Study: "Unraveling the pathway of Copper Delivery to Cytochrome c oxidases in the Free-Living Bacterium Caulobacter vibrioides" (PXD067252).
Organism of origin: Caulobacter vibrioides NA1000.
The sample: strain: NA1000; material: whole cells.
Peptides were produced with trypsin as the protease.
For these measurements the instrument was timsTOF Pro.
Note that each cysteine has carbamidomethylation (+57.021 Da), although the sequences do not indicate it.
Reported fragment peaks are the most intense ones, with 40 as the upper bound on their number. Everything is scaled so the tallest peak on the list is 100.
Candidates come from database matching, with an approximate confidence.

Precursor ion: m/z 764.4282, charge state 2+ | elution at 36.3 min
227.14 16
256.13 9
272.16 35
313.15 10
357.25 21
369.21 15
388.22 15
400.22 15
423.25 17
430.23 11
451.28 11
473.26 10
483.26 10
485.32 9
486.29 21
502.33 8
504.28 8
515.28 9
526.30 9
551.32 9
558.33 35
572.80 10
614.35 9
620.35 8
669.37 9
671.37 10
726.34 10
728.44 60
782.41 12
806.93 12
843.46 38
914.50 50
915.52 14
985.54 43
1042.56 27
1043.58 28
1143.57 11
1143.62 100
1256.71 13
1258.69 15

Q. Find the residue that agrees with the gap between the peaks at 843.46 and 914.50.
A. Subtraction gives 71.04, which matches the residue mass of alanine (A) (71.04).

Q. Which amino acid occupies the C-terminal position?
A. R (arginine).

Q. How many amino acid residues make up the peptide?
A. Residue count: 17.

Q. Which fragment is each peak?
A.
388.22,y(4)+
558.33,y(6)+ +GL
728.44,y(8)+ +GI
843.46,y(9)+ +D
914.50,y(10)+ +A
985.54,y(11)+ +A
1042.56,y(12)+ +G
1143.62,y(13)+ +T
1256.71,y(14)+ +I
272.16,b(3)+ +TAV
486.29,b(5)+ +IT
614.35,b(7)+ +GA
620.35,y(14)-NH3++
669.37,y(15)-H2O++
782.41,b(9)-H2O+

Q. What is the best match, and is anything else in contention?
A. TAVITGAADGIGLAAAR, 0.99

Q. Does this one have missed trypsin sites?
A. It has none.